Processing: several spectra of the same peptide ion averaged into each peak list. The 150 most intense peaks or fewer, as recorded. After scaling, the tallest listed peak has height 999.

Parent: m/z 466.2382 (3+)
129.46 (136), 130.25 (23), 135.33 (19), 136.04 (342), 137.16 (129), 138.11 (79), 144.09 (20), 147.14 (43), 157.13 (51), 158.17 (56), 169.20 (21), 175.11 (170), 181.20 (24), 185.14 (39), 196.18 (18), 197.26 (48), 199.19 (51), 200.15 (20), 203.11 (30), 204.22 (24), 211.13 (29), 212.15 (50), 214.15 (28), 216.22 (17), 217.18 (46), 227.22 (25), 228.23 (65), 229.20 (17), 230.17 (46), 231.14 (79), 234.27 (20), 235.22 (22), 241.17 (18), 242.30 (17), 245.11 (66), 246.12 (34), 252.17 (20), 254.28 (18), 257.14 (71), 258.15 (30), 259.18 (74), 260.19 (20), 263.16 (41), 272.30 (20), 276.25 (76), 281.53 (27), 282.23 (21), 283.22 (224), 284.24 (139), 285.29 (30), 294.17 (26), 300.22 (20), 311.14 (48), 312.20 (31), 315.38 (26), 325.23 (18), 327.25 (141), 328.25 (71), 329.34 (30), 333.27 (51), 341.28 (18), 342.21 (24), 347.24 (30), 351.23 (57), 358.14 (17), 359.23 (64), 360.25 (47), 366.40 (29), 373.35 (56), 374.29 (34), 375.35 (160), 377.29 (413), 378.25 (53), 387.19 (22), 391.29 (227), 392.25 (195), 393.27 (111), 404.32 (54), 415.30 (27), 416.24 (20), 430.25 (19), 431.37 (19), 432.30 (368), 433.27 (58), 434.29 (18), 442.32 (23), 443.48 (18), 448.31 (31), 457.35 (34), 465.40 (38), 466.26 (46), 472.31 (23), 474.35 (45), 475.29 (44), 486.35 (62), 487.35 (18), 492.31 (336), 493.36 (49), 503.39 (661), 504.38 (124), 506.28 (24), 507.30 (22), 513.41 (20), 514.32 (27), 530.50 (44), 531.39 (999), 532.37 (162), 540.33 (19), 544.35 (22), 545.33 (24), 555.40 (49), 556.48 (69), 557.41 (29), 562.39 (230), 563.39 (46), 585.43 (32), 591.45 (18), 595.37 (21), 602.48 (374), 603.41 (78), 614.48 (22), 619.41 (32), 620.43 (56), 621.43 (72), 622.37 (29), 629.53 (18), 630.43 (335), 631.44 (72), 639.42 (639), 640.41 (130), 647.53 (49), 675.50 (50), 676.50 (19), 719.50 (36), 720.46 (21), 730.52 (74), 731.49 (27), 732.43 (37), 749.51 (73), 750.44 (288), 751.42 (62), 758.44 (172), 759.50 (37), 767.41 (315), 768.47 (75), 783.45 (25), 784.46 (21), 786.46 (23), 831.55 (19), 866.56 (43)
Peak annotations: y1 +R at 175.11 | y2 +T at 276.25 | y3 +T at 377.29 | y4 +D at 492.31 | y5 +F at 639.42 | y6 +Q at 767.41 | y7 +V at 866.56 | b3 +RSM at 375.35 | b4 +G at 432.30 | b5 +V at 531.39 | b6 +V at 630.43 | b7 +Q at 758.44 | y6-17 at 750.44 | y3 M+1 at 378.25 | b4 M+1 at 433.27 | y4 M+1 at 493.36 | b5 M+1 at 532.37 | b6 M+1 at 631.44 | y5 M+1 at 640.41 | y6-17 M+1 at 751.42 | b7 M+1 at 759.50 | y6 M+1 at 768.47
Top candidate: RSMGVVQFDTTR, probability 0.99
Share of listed intensity explained: 42%
Order taken from the database: R1-M3

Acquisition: This sample is of Zea mays origin. Fragmentation used: HCD. Fragment m/z values are accurate only to about 0.5.